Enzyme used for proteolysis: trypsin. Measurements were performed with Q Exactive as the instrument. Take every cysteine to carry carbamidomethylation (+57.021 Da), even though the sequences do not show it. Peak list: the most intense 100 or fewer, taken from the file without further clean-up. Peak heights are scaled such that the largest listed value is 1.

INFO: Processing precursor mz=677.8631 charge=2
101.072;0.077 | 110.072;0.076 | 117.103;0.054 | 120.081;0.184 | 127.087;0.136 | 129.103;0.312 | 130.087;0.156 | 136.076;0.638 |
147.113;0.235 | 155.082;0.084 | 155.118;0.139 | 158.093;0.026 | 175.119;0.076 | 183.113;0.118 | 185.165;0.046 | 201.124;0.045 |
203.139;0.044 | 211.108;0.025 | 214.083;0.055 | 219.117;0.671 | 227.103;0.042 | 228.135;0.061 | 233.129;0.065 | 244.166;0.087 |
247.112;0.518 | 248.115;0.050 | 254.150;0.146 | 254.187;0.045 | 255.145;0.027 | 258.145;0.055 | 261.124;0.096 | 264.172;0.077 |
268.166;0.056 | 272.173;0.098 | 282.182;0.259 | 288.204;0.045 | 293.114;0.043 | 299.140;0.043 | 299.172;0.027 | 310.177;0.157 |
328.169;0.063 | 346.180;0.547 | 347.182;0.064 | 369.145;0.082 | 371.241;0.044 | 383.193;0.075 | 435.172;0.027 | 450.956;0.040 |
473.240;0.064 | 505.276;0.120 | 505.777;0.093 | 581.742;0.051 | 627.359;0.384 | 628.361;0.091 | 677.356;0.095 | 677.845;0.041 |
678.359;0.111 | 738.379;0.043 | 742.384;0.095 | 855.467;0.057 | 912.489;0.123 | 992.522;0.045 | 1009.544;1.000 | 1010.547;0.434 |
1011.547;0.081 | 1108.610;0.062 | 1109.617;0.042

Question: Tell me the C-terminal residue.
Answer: Arginine, i.e. R.

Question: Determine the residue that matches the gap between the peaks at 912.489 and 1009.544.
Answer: Gap of 97.055 observed, consistent with residue mass 97.053 for proline (P).

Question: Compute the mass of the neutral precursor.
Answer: The neutral mass is 1353.712 Da, from (m/z − 1.00728) × 2.

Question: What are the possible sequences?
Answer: {"M(+15.99)VVPGLDGAQVPR": 0.99}

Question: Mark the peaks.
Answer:
1009.544,y10
219.117,a2
346.180,b3
247.112,b2
1010.547,y10 iso1
627.359,y6
282.182,b3-CH4SO
254.150,internal-VPG
127.087,internal-PG-CO
912.489,y9
505.276,y10 2+
183.113,b2-CH4SO
272.173,y2
742.384,y7
505.777,y10 2+ iso1
628.361,y6 iso1
155.082,internal-PG
1011.547,y10 iso2
101.072,imm Q
175.119,y1
383.193,internal-PGLD
347.182,b3 iso1
328.169,b3-H2O
1108.610,y11
228.135,internal-QV
855.467,y8
268.166,internal-PGL
248.115,b2 iso1
992.522,y10-NH3
371.241,y3
1109.617,y11 iso1
255.145,y2-NH3
299.172,internal-AQV
158.093,y1-NH3